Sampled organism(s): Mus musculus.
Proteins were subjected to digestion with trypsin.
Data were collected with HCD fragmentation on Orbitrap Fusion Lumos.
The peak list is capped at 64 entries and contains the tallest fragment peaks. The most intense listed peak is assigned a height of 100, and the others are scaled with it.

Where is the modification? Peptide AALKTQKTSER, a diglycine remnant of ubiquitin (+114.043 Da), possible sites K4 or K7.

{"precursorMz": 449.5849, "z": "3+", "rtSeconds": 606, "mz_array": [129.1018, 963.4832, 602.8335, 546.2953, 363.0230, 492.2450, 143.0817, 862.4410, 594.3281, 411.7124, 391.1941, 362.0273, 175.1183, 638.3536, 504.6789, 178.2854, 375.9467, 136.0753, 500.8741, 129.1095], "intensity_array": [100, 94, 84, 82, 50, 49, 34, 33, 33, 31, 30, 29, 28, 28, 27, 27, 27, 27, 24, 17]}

When tested against y6 at 862.4410 and y7 at 963.4832, the placement at K7 holds and the placement at K4 does not. Site: K7. Peptide: AALKTQK[GG]TSER.

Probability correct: 98%
Peak labels: 143.0817: b2; 175.1183: y1; 391.1941: y3; 492.2450: y4; 546.2953: y8²⁺; 594.3281: y9-NH3²⁺; 602.8335: y9²⁺; 638.3536: y10²⁺; 862.4410: y6; 963.4832: y7